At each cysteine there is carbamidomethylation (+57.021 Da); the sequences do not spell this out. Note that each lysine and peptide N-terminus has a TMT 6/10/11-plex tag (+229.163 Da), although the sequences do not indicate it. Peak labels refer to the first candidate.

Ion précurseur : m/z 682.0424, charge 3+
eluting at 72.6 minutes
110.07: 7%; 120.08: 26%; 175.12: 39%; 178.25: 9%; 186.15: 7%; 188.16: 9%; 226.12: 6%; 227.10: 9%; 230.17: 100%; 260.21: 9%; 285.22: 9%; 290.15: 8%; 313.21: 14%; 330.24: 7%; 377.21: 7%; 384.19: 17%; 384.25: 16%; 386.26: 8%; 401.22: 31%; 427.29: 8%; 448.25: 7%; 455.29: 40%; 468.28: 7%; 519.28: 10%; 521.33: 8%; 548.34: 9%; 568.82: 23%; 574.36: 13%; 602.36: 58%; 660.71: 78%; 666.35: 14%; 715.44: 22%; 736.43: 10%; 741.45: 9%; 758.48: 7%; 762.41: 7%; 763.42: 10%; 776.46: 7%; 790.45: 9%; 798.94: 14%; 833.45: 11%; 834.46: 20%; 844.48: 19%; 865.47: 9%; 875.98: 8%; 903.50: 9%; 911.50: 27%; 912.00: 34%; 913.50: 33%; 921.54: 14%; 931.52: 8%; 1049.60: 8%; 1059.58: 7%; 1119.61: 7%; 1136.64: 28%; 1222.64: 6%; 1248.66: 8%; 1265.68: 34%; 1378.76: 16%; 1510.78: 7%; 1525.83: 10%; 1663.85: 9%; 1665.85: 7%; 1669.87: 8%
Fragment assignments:
120.08: imm F
175.12: y1
230.17: cleaved tag
290.15: internal AAF
377.21: b1
384.19: y3-NH3
384.25: b2-CH4SO
401.22: y3
448.25: b2
455.29: b3-CH4SO
519.28: b3
568.82: y7(2+)
602.36: b4-CH4SO
660.71: precursor-CH4SO(3+)
666.35: b4
715.44: b5-CH4SO
736.43: internal SQYK
741.45: y4-NH3
758.48: y4
763.42: y10(2+)
798.94: y11(2+)
834.46: y12(2+)
844.48: b6-CH4SO
921.54: y5
931.52: b7-CH4SO
1049.60: y6
1059.58: b8-CH4SO
1119.61: y7-NH3
1136.64: y7
1222.64: b9-CH4SO
1248.66: y8-NH3
1265.68: y8
1378.76: y9
1525.83: y10
Peptide: M(+15.99)AAFIESQYKPER - 99%
PTMs: oxidation on M1 | Calculated mass: 2043.0865 Da | Precursor mass error: +9.2 ppm | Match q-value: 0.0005 | Protein match: Membrane dipeptidase (Dhaf_3100, B8G062) | Position in protein: 48-60 | Peptide ends: one end was not made by the enzyme

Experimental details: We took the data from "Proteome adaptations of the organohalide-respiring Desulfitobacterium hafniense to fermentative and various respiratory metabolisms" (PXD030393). Taxonomy: Desulfitobacterium hafniense DCB-2. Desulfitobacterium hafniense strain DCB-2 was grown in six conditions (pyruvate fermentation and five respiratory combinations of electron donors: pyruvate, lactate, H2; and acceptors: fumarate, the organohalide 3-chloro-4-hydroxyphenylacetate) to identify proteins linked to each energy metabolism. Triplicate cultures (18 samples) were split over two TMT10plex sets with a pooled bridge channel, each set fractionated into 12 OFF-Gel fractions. The digest was prepared with trypsin. The fragmentation method was HCD, and the measurements were made on Orbitrap Fusion Lumos.